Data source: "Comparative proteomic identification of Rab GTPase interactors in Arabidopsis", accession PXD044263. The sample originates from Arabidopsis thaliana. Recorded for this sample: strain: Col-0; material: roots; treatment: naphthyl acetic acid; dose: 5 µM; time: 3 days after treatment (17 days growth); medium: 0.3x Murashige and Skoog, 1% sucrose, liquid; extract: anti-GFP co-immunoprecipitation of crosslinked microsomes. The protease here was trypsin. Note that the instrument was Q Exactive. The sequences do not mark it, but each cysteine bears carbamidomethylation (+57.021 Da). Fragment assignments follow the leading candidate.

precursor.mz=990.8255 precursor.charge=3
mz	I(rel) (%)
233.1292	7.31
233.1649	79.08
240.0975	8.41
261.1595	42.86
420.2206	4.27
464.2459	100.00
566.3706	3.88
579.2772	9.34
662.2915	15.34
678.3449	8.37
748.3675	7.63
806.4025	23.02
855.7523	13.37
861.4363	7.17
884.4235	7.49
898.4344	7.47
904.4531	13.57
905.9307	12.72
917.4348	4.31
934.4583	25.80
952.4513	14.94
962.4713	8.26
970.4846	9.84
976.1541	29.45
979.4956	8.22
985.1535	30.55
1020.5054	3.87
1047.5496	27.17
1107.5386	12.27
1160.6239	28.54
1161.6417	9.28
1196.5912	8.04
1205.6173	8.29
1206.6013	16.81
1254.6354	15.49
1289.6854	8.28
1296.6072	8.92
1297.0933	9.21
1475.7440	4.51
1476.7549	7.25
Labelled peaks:
  464.2459 y(4)
  579.2772 y(5) +D
  678.3449 y(6) +V
  806.4025 y(7) +Q
  934.4583 y(8) +Q
  1047.5496 y(9) +L
  1160.6239 y(10) +L
  1289.6854 y(11) +E
  1475.7440 y(12) +W
  261.1595 b(2) +FL
  748.3675 b(12)(2+)
  905.9307 b(14)(2+) +WE
  962.4713 b(15)(2+) +L
  1196.5912 b(19)(2+)
  917.4348 y(8)-17
  233.1649 a(2)
  985.1535 precursor-17(3+)
  1476.7549 y(12)+i
Hits:
1. FLEQQNQVLQTKWELLQQVDTSTR with a calcium ion in place of two protons (+37.947 Da); the site is not settled [0.40]